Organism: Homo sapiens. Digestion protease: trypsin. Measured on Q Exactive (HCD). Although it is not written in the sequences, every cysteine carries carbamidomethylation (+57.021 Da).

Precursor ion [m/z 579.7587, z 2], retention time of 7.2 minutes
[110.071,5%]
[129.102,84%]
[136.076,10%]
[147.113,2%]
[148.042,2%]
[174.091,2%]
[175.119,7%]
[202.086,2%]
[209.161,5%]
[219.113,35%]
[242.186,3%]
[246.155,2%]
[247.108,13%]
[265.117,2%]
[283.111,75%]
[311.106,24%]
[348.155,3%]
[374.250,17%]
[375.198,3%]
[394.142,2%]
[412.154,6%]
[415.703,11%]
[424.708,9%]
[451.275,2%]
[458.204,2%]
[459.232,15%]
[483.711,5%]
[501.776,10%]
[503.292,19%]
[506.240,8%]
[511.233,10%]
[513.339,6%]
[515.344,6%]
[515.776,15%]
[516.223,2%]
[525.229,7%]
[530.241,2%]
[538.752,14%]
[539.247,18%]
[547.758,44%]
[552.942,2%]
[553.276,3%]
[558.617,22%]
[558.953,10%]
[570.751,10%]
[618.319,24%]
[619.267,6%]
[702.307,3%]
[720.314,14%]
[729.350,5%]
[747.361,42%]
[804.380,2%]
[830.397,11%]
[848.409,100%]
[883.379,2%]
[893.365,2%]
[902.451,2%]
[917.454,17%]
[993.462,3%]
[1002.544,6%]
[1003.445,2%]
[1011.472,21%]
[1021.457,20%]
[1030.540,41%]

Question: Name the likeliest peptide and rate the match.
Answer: M[Oxidation]YTEDEARK
Conf.: firm
Close rivals: none

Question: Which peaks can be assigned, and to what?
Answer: 129.102 = y1-H2O | 136.076 = imm(Y) | 147.113 = y1 | 247.108 = b2-CH4SO | 265.117 = int. YT | 283.111 = a2 | 311.106 = b2 | 348.155 = b3-CH4SO | 374.250 = y3 | 394.142 = b3-H2O | 412.154 = b3 | 415.703 = y7-H2O²⁺ | 424.708 = y7²⁺ | 503.292 = y4 | 506.240 = y8²⁺ | 547.758 = parent-CH4SO²⁺ | 570.751 = parent-H2O²⁺ | 618.319 = y5 | 729.350 = y6-H2O | 747.361 = y6 | 830.397 = y7-H2O | 848.409 = y7 | 993.462 = y8-H2O | 1011.472 = y8

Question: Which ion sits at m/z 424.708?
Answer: The signal at m/z 424.708 is annotated y7²⁺: the last 7 residues (TEDEARK), charge 2+.